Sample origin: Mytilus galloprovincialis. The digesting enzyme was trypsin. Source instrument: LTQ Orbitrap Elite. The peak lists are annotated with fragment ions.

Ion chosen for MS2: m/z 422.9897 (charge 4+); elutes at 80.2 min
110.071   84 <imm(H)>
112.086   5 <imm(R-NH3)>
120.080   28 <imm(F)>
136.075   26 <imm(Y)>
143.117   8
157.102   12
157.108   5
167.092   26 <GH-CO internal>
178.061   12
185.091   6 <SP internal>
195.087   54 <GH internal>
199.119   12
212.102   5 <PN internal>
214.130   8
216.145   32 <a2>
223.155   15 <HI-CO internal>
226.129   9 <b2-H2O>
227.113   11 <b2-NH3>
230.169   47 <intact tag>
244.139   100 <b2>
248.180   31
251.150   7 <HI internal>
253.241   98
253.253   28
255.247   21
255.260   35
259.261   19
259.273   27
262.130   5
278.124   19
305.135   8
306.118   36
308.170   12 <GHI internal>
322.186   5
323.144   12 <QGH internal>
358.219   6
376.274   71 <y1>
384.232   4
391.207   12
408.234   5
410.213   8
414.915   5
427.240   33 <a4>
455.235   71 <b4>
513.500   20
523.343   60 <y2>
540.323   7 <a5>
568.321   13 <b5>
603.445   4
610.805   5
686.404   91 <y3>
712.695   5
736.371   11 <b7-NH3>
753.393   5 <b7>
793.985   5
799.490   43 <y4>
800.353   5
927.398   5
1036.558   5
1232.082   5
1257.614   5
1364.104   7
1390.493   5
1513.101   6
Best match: RSPNLQGHIYFK(+229.16) (almost certain, 99%)
Chemical formula: C75[13C]4H122N21[15N]O19 | Calculated mass: 1687.9361 Da | Precursor error: -3.8 ppm | Intensity explained: 63% | Bond coverage: 8 of 11 | Protein match: Vitellogenin (MGAL_10B083961, A0A8B6F3S5) | Protein positions: 850-861 | Species: Mytilus galloprovincialis